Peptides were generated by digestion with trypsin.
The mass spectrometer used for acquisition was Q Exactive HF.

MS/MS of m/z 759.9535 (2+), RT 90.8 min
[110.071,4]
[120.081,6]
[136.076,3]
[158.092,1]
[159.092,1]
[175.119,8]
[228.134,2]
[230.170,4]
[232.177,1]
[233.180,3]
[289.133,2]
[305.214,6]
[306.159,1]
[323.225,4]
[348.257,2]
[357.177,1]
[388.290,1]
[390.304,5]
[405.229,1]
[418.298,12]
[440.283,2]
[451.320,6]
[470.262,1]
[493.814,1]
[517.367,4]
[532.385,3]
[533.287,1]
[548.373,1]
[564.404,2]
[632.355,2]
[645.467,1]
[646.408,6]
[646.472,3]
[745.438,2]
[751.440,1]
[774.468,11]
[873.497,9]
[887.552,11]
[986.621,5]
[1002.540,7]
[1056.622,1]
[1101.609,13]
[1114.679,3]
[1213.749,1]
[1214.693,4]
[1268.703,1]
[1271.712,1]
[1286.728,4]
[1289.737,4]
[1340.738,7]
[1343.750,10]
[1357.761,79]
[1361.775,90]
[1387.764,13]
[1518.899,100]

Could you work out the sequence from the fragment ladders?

The neutral mass is 1517.892 Da for the 2+ precursor at m/z 759.9535.

y series (read from the C-terminus; start 19.018, water plus a proton):
y1 175.119: +156.101 = R
y2 306.159: +131.040 = M
y3 405.229: +99.070 = V
y4 533.287: +128.058 = Q
y5 632.355: +99.068 = V
y6 745.438: +113.083 = L/I
y7 873.497: +128.059 = Q
y8 1002.540: +129.043 = E
y9 1101.609: +99.069 = V
The last y ion falls 417.29 short of MH+, which corresponds to L/I with the terminal +304.21

b ions in order from the N-terminus, measured from a proton (1.007):
b1 418.298: +417.291 = L/I with the terminal +304.21
b2 517.367: +99.069 = V
b3 646.408: +129.041 = E
b4 774.468: +128.060 = Q
b5 887.552: +113.084 = L/I
b6 986.621: +99.069 = V
b7 1114.679: +128.058 = Q
b8 1213.749: +99.070 = V
From the final b ion to the full peptide (MH+, water subtracted): 287.14 = a gap (could be M + R, or T + W, in either order)

Peptide: (+304.21)-LVEQLVQVMR | calculated mass: 1517.892 Da. The steps do not tell L from I, so the letters chosen there are not shown by the ladders.

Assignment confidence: 99%
Peak assignments:
158.092 y1-NH3
175.119 y1
289.133 y2-NH3
305.214 tag ion
306.159 y2
357.177 internal-VEQ
390.304 a1
405.229 y3
418.298 b1
470.262 internal-VEQL
517.367 b2
533.287 y4
632.355 y5
646.408 b3
745.438 y6
751.440 p-NH3++
774.468 b4
873.497 y7
887.552 b5
986.621 b6
1002.540 y8
1101.609 y9
1114.679 b7
1213.749 b8
1518.899 p